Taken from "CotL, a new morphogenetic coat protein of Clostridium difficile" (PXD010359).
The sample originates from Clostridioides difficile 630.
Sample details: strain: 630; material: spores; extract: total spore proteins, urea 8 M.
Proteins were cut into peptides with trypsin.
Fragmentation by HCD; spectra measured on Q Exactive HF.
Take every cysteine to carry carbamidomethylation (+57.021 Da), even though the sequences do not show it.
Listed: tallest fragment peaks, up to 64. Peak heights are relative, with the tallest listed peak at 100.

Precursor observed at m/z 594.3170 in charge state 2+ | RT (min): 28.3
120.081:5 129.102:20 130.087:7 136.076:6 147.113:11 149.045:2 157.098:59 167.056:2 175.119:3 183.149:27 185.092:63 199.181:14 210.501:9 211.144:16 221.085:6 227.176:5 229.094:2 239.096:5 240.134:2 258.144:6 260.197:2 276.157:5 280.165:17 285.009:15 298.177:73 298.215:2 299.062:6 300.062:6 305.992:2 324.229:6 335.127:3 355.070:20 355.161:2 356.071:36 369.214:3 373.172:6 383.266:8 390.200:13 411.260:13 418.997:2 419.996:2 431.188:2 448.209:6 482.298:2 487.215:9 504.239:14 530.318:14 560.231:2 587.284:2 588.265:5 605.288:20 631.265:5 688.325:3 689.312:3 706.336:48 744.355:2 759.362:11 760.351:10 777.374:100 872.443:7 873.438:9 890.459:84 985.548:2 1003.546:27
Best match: SPIIATTNNEK, probability 99%
Calculated monoisotopic mass: 1186.6194 Da; Mass error: +0.1 ppm; Explained intensity: 81%; Bonds covered: 9 of 10; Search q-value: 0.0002; Taxon: Clostridioides difficile; Precursor neutral mass: 1186.619 Da; Residues the ladder does not order: S1-P2
Identified fragments:
120.081 5 n/a
129.102 20 y1-H2O
130.087 7 y1-NH3
136.076 6 n/a
147.113 11 y1
149.045 2 n/a
157.098 59 a2
167.056 2 n/a
175.119 3 n/a
183.149 27 int. PI-CO
185.092 63 b2
199.181 14 int. II-CO
210.501 9 n/a
211.144 16 int. PI
221.085 6 n/a
227.176 5 int. II
229.094 2 int. NN
239.096 5 n/a
240.134 2 n/a
258.144 6 y2-H2O
260.197 2 n/a
276.157 5 y2
280.165 17 b3-H2O
285.009 15 n/a
298.177 73 b3
298.215 2 int. IIA
299.062 6 n/a
300.062 6 n/a
305.992 2 n/a
324.229 6 int. PII
335.127 3 n/a
355.070 20 n/a
355.161 2 n/a
356.071 36 n/a
369.214 3 n/a
373.172 6 y3-NH3
383.266 8 a4
390.200 13 y3
411.260 13 b4
418.997 2 n/a
419.996 2 n/a
431.188 2 int. TTNN
448.209 6 n/a
482.298 2 b5
487.215 9 y4-NH3
504.239 14 y4
530.318 14 n/a
560.231 2 n/a
587.284 2 y5-H2O
588.265 5 y5-NH3
605.288 20 y5
631.265 5 n/a
688.325 3 y6-H2O
689.312 3 y6-NH3
706.336 48 y6
744.355 2 n/a
759.362 11 y7-H2O
760.351 10 y7-NH3
777.374 100 y7
872.443 7 y8-H2O
873.438 9 y8-NH3
890.459 84 y8
985.548 2 n/a
1003.546 27 y9